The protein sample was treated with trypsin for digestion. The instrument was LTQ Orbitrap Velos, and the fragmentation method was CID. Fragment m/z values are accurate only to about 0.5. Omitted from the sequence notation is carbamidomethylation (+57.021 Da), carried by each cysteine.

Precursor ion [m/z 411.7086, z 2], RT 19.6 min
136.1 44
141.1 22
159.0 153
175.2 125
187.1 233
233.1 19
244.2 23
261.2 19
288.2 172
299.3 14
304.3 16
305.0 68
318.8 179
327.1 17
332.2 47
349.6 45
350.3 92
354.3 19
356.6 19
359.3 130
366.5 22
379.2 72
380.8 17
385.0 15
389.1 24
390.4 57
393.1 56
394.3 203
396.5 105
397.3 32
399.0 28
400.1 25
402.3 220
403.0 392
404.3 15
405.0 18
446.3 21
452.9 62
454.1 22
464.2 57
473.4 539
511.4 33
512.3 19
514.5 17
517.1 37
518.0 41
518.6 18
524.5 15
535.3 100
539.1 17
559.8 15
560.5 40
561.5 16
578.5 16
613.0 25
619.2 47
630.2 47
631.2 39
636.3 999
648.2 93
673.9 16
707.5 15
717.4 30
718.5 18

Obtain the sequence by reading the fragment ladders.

With m/z 411.7086 and charge 2+, the precursor has a neutral mass of 821.403 Da.

y series from the C-terminal end, starting value H2O + H+ (19.018):
y1 175.2: +156.2 = R
y2 288.2: +113.0 = L/I
y3 359.3: +71.1 = A
y4 473.4: +114.1 = N
y5 636.3: +162.9 = Y
MH+ minus the last y ion: 186.1 = possibly W, or A + D, or E + G, or S + V

Here is the b series, read from the N-terminus and starting from a proton (1.007):
b? 187.1: +186.1 = possibly W, or A + D, or E + G, or S + V
b? 350.3: +163.2 = Y
b? 464.2: +113.9 = N
b? 535.3: +71.1 = A
Going from the last b ion to the whole peptide (MH+ minus water): 269.1 = possibly L/I + R

Combined: <gap 186.1>YNALR. These steps give only the mass of each gap. Read L as L or I.

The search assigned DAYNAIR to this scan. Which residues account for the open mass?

186.1 = DA (calculated 186.064)
The whole peptide comes to 821.403 Da, against 821.403 measured.

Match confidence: 99%
What each peak is: immonium Y 136.1 | a2 159.0 | y1 175.2 | b2 187.1 | y2 288.2 | y5²⁺ 318.8 | b3-H2O 332.2 | b3 350.3 | y3 359.3 | prec-H2O²⁺ 403.0 | b4 464.2 | y4 473.4 | b5 535.3 | b6-H2O 630.2 | y5 636.3